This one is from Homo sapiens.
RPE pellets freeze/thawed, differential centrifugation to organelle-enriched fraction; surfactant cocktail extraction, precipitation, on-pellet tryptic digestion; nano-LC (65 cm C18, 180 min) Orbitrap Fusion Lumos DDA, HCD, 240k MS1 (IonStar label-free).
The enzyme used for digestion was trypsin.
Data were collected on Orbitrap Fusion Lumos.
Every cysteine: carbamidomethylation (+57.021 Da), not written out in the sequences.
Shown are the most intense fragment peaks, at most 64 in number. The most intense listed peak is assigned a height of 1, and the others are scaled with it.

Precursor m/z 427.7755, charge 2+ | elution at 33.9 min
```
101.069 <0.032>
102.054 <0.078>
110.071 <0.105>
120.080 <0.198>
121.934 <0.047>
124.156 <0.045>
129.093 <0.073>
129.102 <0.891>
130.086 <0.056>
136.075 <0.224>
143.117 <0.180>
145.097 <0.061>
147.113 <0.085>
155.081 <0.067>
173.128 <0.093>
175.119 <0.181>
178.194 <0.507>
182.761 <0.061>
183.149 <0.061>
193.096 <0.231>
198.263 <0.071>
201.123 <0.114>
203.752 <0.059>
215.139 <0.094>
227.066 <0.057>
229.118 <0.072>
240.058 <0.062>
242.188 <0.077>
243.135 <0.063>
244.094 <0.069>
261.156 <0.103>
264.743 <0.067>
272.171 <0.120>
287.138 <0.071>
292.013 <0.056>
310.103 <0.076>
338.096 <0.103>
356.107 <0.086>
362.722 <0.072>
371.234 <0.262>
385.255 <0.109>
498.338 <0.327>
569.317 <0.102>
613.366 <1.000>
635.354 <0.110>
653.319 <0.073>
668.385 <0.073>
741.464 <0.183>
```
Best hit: IKDLLPR [fair]; IKDILPR [speculative]
The I/L forms fit the peaks equally well.
Precursor neutral mass: 853.536 Da
Interpreted peaks, taking the likeliest candidate: y5 (613.366); y4 (498.338); y6^2+ (371.234); y6 (741.464); y1 (175.119); y2 (272.171); y3 (385.255); b2 (242.188); y6-NH3^2+ (362.722)